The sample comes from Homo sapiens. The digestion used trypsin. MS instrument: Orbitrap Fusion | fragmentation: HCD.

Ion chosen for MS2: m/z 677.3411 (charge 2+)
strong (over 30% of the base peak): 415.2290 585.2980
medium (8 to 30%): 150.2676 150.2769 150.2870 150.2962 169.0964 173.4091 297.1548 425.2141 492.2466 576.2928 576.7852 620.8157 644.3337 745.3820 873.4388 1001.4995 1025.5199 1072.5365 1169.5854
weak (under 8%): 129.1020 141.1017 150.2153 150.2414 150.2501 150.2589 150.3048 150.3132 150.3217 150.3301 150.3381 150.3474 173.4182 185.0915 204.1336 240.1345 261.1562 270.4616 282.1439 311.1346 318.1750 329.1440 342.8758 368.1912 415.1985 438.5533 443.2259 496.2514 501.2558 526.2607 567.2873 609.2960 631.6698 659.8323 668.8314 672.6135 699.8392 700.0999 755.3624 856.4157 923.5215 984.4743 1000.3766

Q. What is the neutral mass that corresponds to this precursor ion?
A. The neutral mass is 1352.668 Da, from (m/z − 1.00728) × 2.

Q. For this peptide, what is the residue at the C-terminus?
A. Lysine, i.e. K.

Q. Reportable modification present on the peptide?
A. Yep: acetylation on the N-terminus.

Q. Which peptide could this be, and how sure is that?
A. (ac)-AAPAQQTTQPGGGK
Confidence: almost certain

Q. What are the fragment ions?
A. 129.1020 = y1-H2O | 141.1017 = int. AP-CO | 169.0964 = int. AP | 185.0915 = b2 | 204.1336 = y2 | 240.1345 = int. APA | 261.1562 = y3 | 282.1439 = b3 | 297.1548 = int. PAQ | 318.1750 = y4 | 368.1912 = int. APAQ | 415.2290 = y5 | 425.2141 = int. PAQQ | 492.2466 = y10-H2O 2+ | 501.2558 = y10 2+ | 526.2607 = y6-NH3 | 576.2928 = y12-H2O 2+ | 576.7852 = y12-NH3 2+ | 585.2980 = y12 2+ | 609.2960 = b6 | 620.8157 = y13 2+ | 644.3337 = y7 | 668.8314 = parent-NH3 2+ | 745.3820 = y8 | 856.4157 = y9-NH3 | 873.4388 = y9 | 984.4743 = y10-NH3 | 1001.4995 = y10 | 1072.5365 = y11 | 1169.5854 = y12